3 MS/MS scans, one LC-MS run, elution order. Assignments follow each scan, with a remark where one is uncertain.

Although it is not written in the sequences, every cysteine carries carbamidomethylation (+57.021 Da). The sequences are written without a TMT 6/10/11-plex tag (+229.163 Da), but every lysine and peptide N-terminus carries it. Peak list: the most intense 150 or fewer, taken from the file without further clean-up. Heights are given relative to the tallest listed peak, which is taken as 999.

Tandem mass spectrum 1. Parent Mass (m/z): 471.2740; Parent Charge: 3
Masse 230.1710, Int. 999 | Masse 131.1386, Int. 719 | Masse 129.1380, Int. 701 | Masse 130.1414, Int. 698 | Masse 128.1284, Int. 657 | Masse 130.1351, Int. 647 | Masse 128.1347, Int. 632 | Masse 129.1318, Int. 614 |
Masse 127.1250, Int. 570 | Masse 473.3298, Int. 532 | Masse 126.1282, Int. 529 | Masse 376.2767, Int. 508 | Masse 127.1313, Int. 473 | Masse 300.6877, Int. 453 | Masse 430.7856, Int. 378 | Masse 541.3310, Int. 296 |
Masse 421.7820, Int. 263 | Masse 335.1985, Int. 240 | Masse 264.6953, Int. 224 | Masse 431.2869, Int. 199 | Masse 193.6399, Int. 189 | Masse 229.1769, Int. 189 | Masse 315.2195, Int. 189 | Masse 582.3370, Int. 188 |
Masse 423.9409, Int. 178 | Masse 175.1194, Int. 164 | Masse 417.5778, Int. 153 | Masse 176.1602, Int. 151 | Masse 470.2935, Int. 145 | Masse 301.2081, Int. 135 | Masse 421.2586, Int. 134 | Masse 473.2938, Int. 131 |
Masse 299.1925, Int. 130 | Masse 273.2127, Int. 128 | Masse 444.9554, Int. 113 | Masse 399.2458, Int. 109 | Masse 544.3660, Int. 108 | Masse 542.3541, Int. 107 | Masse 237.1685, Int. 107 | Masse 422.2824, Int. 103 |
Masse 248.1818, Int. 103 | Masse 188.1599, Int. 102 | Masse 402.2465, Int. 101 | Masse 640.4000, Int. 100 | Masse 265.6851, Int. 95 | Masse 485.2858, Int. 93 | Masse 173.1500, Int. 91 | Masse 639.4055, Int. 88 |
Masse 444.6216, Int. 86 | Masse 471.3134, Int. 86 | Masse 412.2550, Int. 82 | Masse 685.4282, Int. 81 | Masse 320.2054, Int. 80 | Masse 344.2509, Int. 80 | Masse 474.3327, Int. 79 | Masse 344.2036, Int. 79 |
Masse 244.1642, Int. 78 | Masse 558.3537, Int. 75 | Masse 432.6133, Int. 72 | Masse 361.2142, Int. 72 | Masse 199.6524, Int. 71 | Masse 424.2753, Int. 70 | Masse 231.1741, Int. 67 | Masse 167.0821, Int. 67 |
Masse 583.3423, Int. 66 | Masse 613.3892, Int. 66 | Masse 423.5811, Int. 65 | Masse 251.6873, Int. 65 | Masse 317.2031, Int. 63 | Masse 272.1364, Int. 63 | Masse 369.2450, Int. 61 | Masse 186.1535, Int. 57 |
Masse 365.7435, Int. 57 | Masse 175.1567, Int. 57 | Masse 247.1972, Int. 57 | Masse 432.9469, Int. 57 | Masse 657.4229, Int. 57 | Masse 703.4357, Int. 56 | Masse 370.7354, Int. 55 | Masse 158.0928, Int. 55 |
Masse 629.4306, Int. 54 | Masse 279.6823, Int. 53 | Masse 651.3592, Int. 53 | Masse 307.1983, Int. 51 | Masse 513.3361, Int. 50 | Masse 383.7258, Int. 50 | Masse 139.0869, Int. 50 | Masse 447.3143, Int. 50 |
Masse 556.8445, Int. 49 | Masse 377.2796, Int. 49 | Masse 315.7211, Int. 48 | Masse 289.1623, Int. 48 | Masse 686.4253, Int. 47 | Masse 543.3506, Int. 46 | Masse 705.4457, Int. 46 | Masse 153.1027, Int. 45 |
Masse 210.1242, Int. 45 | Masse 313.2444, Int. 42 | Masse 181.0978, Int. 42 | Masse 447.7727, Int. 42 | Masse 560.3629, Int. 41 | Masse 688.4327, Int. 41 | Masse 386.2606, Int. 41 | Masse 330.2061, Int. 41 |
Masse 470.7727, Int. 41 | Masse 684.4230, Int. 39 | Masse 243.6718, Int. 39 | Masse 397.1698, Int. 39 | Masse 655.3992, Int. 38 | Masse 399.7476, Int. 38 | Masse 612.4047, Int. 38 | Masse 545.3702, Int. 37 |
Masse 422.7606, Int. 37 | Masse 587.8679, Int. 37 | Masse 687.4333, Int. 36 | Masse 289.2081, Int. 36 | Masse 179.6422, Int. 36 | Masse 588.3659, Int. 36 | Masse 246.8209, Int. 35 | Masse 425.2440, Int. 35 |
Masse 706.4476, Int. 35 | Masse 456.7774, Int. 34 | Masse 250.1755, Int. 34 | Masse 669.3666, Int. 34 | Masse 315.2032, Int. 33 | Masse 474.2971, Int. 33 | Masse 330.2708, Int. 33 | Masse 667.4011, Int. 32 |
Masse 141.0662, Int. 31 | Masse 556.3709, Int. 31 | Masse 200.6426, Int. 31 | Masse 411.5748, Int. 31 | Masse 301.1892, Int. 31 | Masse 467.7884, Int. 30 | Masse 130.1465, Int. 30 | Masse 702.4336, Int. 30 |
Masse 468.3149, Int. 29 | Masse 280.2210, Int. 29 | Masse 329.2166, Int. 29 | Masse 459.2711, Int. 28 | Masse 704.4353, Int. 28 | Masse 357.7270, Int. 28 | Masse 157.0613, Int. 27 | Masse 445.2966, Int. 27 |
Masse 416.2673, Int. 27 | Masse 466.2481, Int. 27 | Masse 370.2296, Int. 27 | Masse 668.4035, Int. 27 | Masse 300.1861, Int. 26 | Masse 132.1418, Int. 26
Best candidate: RTAVT[+79.9663]TPK
ID confidence: likely, 70%
Next best: RTAVTT[+79.9663]PK - unlikely, 30%
Localization is not certain.
Peak labels for the first candidate: reporter ion (126.13); reporter ion (127.13); reporter ion (127.13); reporter ion (128.13); reporter ion (128.13); reporter ion (129.13); reporter ion (129.14); reporter ion (130.14); reporter ion (130.14); reporter ion (130.15); reporter ion (131.14); reporter ion iso1 (132.14); b1++ (193.64); intact tag (230.17); intact tag iso1 (231.17); y2++ (237.17); b2++ (244.16); b3++ (279.68); b4++ (329.22); b5-H3PO4++ (370.74); y1+ (376.28); y1+ iso1 (377.28); b6-H3PO4++ (421.26); y2+ (473.33); y2+ iso1 (474.33); b3-NH3+ (541.33); y3-H2O+ (556.37); b3+ (558.35); a4+ (629.43); b4-NH3+ (640.40); b4+ (657.42)

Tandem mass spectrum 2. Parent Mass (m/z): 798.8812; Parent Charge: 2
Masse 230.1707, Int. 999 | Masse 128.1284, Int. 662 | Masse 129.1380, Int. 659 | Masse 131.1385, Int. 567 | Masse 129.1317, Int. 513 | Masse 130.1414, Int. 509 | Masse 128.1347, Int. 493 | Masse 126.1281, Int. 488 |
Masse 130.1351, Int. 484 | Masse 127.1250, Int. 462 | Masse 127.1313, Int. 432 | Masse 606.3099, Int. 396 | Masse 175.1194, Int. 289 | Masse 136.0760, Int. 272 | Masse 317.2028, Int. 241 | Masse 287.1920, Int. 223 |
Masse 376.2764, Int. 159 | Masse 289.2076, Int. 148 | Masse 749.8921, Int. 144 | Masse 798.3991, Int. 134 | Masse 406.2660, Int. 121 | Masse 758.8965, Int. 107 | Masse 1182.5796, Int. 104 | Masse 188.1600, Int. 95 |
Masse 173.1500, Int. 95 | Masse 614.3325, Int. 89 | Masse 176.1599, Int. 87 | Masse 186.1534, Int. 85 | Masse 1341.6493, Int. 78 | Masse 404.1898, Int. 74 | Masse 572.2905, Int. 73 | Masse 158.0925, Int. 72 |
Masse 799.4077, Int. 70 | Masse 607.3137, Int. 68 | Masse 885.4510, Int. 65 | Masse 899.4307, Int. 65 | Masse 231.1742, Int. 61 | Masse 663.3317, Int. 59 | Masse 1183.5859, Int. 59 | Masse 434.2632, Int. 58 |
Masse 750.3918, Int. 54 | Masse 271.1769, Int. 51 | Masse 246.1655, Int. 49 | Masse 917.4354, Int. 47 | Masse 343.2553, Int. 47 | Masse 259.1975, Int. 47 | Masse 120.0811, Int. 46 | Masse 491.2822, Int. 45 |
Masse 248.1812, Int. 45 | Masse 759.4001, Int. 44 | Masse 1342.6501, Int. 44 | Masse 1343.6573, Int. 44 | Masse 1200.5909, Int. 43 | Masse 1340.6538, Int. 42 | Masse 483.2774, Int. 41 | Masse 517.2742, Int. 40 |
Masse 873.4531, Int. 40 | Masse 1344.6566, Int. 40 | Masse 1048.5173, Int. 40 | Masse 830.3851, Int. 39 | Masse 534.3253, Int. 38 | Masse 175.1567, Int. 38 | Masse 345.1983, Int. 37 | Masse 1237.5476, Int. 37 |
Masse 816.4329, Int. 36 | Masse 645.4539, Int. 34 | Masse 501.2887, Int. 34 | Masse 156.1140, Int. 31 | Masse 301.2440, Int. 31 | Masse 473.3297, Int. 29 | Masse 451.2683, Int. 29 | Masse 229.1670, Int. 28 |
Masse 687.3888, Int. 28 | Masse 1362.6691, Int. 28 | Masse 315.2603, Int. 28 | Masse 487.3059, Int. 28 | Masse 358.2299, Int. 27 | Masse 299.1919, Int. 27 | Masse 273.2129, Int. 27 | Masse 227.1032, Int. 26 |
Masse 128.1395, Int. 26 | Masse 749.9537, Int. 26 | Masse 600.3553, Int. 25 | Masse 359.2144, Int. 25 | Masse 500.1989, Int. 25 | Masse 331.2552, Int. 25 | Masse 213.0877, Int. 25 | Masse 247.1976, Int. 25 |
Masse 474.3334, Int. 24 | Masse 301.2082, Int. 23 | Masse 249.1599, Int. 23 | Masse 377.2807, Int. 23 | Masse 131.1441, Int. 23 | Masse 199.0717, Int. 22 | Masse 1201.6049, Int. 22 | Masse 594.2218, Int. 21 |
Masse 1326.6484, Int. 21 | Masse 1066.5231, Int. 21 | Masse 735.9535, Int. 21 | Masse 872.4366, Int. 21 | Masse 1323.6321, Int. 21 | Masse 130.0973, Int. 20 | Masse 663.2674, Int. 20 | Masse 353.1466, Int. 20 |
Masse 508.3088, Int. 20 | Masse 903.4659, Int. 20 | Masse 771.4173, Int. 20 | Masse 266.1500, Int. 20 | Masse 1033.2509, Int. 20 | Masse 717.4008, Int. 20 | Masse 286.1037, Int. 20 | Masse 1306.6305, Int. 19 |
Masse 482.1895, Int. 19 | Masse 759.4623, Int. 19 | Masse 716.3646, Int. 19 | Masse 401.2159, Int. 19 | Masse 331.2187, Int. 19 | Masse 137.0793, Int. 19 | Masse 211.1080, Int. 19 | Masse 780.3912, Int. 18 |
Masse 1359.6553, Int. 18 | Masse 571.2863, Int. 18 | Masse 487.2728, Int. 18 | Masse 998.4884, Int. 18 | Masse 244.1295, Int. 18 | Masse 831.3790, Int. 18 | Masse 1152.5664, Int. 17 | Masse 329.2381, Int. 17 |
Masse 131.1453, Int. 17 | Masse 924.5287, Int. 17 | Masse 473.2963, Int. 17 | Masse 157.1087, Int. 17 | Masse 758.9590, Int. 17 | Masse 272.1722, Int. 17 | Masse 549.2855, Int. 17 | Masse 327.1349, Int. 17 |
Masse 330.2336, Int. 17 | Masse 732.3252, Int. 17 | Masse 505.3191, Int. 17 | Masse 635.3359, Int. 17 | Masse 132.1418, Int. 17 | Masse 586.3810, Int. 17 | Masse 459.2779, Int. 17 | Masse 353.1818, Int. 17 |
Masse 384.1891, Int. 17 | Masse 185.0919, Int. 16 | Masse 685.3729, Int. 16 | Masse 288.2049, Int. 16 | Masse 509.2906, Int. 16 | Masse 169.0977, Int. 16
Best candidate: SPSVSS[+79.9663]EYYIR
ID confidence: probable, 95%
Peak labels: reporter ion (126.13); reporter ion (127.13); reporter ion (127.13); reporter ion (128.13); reporter ion (128.13); reporter ion (128.14); reporter ion (129.13); reporter ion (129.14); reporter ion (130.14); reporter ion (130.14); reporter ion (131.14); reporter ion (131.14); reporter ion (131.15); reporter ion iso1 (132.14); Y immonium (136.08); Y immonium iso1 (137.08); y1-H2O+ (157.11); y1-NH3+ (158.09); y1+ (175.12); intact tag (230.17); intact tag iso1 (231.17); y2-NH3+ (271.18); y2+ (288.20); a1+ (289.21); b1+ (317.20); y3+ (451.27); a3+ (473.30); b3-H2O+ (483.28); b3+ (501.29); b4+ (600.36); y4+ (614.33); b5+ (687.39); precursor-H3PO4++ (749.89); precursor-H3PO4++ iso1 (750.39); b7-H3PO4+ (885.45); y7-H3PO4+ (899.43); y8-H3PO4+ (998.49); b8-H3PO4+ (1048.52); y10-H3PO4+ (1182.58); y10-H3PO4+ iso1 (1183.59)

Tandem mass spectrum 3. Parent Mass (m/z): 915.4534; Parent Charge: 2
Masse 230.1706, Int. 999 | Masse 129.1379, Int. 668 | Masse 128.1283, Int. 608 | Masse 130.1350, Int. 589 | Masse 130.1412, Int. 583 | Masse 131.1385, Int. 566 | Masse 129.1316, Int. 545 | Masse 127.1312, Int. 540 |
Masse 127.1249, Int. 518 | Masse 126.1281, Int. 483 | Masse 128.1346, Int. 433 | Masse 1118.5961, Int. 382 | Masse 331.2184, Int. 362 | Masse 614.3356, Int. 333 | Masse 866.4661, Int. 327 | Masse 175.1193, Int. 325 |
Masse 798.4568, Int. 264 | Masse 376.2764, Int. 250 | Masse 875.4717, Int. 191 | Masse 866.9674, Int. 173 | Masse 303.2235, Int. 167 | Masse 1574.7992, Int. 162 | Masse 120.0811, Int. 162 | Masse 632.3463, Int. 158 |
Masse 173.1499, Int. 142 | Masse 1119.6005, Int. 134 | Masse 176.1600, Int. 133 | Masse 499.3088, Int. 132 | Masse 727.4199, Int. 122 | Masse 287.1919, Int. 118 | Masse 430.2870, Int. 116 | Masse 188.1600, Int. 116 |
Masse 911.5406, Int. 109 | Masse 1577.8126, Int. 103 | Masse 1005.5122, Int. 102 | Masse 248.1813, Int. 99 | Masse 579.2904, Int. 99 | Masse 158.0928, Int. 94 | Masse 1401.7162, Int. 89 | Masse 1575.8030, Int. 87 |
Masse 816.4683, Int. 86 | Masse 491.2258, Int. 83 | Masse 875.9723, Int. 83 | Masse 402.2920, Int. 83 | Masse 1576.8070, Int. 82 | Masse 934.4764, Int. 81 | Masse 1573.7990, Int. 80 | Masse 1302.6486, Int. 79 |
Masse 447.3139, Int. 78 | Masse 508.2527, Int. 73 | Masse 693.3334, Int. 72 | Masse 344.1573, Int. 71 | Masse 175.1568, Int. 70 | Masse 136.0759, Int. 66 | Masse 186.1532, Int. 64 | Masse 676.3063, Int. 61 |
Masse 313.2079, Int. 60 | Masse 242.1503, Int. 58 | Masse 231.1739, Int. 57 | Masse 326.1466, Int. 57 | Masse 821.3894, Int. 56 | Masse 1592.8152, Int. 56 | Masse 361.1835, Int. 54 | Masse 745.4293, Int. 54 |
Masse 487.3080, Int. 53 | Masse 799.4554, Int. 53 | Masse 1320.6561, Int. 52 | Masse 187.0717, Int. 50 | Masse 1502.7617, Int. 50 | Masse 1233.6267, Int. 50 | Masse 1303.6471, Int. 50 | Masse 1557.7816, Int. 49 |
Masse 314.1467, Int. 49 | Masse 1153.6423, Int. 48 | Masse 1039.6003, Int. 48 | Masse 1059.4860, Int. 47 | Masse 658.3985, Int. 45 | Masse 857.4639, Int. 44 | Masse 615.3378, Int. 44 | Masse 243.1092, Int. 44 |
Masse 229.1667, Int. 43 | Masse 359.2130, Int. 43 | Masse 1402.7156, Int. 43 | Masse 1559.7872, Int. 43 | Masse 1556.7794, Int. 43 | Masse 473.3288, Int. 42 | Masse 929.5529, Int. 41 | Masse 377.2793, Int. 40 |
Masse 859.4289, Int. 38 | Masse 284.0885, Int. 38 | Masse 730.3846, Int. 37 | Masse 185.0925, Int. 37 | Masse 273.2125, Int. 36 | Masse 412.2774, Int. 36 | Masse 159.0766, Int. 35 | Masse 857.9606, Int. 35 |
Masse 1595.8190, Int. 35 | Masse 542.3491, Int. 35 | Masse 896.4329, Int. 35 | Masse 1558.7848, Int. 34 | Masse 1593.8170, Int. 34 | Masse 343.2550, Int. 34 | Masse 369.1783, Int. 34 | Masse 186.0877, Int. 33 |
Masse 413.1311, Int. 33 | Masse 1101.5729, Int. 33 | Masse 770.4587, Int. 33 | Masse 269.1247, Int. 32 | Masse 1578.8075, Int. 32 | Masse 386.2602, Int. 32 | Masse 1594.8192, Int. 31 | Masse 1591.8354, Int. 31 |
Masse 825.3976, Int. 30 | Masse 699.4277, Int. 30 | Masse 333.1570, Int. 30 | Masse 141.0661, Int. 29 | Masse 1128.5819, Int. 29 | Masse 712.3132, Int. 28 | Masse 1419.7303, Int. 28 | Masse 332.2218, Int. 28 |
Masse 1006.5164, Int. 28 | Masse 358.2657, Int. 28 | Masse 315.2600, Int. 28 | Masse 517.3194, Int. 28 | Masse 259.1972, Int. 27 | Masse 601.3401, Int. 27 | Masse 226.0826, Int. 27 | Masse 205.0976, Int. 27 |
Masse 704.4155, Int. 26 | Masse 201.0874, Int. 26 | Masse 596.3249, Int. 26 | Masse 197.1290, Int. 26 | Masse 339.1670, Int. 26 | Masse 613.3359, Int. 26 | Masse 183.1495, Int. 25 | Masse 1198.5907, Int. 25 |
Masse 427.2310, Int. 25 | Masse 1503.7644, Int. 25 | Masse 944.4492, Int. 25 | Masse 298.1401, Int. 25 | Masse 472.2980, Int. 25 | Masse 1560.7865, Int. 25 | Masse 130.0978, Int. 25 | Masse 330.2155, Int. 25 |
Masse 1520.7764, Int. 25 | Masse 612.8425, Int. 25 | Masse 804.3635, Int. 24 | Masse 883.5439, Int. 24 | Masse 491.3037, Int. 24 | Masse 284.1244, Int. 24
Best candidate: TVS[+79.9663]DLALQNAFGER
ID confidence: confident, 98%
Peak labels: F immonium (120.08); reporter ion (126.13); reporter ion (127.12); reporter ion (127.13); reporter ion (128.13); reporter ion (128.13); reporter ion (129.13); reporter ion (129.14); reporter ion (130.14); reporter ion (130.14); reporter ion (131.14); y1-NH3+ (158.09); int GE-CO (159.08); y1+ (175.12); int NA (186.09); int GE (187.07); int FG (205.10); intact tag (230.17); intact tag iso1 (231.17); int LQ (242.15); int QN (243.11); a1+ (303.22); int QNA (314.15); b1+ (331.22); b1+ iso1 (332.22); int NAF (333.16); y3-NH3+ (344.16); y3+ (361.18); a2+ (402.29); b2-H2O+ (412.28); int ALQN (427.23); b2+ (430.29); y4-NH3+ (491.23); b3-H3PO4+ (499.31); y4+ (508.25); y5+ (579.29); b4-H3PO4+ (614.34); b4-H3PO4+ iso1 (615.34); y6-NH3+ (676.31); y6+ (693.33); b4+ (712.31); b5-H3PO4+ (727.42); b6-H3PO4+ (798.46); b6-H3PO4+ iso1 (799.46); y7-NH3+ (804.36); y7+ (821.39); b5+ (825.40); precursor-H3PO4++ (866.47); precursor-H3PO4++ iso1 (866.97); b6+ (896.43); b7-H3PO4+ (911.54); y8+ (934.48); y9+ (1005.51); y9+ iso1 (1006.52); b8-H3PO4+ (1039.60); y10-NH3+ (1101.57); y10+ (1118.60); y10+ iso1 (1119.60); b9-H3PO4+ (1153.64); y11+ (1233.63); y12-H3PO4+ (1302.65); y12-H3PO4+ iso1 (1303.65); y13-H3PO4+ (1401.72); y13-H3PO4+ iso1 (1402.72)

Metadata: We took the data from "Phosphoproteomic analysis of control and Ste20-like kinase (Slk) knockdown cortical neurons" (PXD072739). The material is from Mus musculus. The study asks which phosphorylation sites in mouse cortical neurons depend on the kinase SLK. Cultured neurons were transduced with control or shRNA against Slk lentivirus (5 replicates each), TMT10plex-labelled, combined, phospho-enriched and fractionated, so each run holds all conditions mixed. Neurons lysed in SDS buffer with phosphatase inhibitors, lyophilized, trypsin digested, TMT10plex labelled, pooled, phosphopeptide enriched, fractionated by hydrophilic ion chromatography, analysed by nano LC-MS/MS on a Q Exactive. Conditions of this sample: material: cultured cortical neurons; time: 14-15 days in vitro; medium: Basal Medium Eagle with B-27, FBS, glucose, L-glutamine; extract: phosphopeptide enrichment; mixed conditions: control vector (channels 126-128C) and Slk knockdown shRNA (channels 129N-131). The protease used was trypsin. The mass spectrometer used was Q Exactive, with HCD as the fragmentation method.